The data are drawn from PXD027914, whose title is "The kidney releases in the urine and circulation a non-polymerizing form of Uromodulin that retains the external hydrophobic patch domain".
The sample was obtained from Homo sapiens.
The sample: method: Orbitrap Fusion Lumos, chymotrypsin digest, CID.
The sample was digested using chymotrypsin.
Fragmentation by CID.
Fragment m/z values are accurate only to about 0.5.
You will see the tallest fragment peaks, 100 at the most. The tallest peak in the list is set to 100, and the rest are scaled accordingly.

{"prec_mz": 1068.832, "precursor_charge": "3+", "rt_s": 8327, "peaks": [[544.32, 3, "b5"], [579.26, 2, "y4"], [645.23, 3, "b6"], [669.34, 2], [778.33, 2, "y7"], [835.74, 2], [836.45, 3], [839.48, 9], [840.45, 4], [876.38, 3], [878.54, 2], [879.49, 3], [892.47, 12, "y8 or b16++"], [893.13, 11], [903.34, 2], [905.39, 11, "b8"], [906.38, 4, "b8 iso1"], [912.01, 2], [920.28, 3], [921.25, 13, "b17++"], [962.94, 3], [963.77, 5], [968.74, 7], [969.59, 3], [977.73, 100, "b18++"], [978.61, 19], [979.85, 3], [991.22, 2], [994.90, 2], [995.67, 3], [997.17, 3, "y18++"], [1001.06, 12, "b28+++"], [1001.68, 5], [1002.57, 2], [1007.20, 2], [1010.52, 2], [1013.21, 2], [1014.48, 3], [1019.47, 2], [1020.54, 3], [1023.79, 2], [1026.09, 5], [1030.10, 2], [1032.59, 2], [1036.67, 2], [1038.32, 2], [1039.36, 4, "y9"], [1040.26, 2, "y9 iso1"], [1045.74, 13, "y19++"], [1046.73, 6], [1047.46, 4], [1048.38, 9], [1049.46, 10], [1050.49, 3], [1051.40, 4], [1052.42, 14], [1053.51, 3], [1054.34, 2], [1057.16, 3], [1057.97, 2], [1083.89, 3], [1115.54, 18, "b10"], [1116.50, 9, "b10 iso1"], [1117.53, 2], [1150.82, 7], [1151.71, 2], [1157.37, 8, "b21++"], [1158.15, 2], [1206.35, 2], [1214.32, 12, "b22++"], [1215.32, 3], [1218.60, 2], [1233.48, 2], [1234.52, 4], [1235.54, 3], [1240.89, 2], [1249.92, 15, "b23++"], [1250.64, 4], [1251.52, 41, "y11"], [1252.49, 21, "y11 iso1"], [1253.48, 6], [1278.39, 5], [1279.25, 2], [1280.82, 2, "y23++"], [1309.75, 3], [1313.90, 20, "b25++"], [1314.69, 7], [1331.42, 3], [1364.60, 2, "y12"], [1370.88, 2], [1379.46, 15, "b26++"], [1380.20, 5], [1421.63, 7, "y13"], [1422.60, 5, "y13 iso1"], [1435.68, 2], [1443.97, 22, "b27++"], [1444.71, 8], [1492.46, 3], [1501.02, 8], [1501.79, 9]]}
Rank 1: AGHYDTPYPLPKSDQIGLPDFNAGAMENW, secure, 99%
Mods: none | Molecular formula: C145H206N36O45S | Monoisotopic mass: 3203.4658 Da | Cleavages seen: 16 of 28 | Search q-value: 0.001 | Neutral mass: 3203.474 Da | Residues whose order the peaks leave open: A1-D5, P7-Y8, P9-L10, K12-I16, P19-D20, G24-A25